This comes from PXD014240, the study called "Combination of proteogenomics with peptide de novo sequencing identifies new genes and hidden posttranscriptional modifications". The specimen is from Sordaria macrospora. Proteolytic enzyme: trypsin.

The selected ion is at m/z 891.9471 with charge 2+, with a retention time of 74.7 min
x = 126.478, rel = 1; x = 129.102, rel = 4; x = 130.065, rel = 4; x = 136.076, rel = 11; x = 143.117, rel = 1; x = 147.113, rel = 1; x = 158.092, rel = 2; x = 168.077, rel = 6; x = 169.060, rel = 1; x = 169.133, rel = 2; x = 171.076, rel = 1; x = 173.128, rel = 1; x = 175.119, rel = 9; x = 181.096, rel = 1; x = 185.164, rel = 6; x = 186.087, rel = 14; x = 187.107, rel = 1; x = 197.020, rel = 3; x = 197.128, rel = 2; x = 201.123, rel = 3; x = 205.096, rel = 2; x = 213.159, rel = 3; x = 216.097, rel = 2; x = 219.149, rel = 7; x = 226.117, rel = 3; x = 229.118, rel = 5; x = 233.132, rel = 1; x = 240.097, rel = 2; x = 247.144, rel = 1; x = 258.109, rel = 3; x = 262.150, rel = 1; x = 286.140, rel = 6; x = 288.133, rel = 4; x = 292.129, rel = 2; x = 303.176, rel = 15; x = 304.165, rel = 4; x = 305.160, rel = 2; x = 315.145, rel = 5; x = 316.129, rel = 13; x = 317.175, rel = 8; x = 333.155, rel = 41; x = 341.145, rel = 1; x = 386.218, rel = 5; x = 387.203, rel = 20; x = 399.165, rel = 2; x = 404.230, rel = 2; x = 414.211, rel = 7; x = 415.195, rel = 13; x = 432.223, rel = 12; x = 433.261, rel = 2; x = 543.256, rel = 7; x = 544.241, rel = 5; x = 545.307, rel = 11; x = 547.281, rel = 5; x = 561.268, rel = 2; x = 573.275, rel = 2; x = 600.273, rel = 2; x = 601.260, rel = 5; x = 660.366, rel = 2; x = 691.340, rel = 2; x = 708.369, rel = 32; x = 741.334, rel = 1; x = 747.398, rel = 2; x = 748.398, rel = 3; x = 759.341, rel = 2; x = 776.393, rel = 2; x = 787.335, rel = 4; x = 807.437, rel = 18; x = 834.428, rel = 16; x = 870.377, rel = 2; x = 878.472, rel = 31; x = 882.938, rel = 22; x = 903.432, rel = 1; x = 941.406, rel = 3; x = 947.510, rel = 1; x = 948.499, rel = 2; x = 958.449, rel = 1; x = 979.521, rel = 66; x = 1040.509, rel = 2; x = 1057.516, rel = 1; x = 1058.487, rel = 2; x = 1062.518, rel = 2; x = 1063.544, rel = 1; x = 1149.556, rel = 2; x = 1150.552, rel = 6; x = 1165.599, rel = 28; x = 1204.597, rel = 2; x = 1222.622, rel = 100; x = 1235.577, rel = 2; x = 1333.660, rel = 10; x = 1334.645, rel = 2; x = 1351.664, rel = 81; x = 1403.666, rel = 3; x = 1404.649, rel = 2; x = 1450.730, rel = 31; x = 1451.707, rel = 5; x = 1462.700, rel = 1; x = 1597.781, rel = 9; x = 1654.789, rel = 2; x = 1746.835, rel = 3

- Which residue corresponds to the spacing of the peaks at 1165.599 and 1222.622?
  Taking the difference yields 57.023, in agreement with glycine (G), residue mass 57.021.

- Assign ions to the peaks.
  y10: 1222.622
b12: 1351.664
y8: 979.521
b3: 333.155
y5: 708.369
y12: 1450.730
y7: 878.472
y9: 1165.599
prec-H2O++: 882.938
y6: 807.437
y2: 303.176
b2: 186.087
b4-NH3: 415.195
b3-NH3: 316.129
b4: 432.223
y4: 545.307
imm(Y): 136.076
b12-H2O: 1333.660
y1: 175.119
y13: 1597.781
b4-H2O: 414.211
internal FV-CO: 219.149
b5-H2O: 543.256
internal VEG: 286.140
b2-H2O: 168.077
b5-NH3: 544.241
internal VE: 229.118
b6-NH3: 601.260
b3-H2O: 315.145
internal GFV: 304.165
b7-NH3: 787.335
internal WT: 288.133
internal EQ: 258.109
internal VE-CO: 201.123
a3: 305.160
internal GF: 205.096
b12-NH3: 1334.645
a2: 158.092
b5: 561.268
y10-H2O: 1204.597
b6-H2O: 600.273
a4: 404.230
y5-NH3: 691.340
b10-NH3: 1058.487
internal EQ-H2O: 240.097
b9-H2O: 958.449
internal FV: 247.144
b13-H2O: 1462.700
b10-H2O: 1057.516
b2-NH3: 169.060

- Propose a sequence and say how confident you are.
  QGFVEGWTAVYLEQR
Reliability: 99%

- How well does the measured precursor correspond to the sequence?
  Referenced to the computed m/z of 891.9441, the error is +3.3 ppm.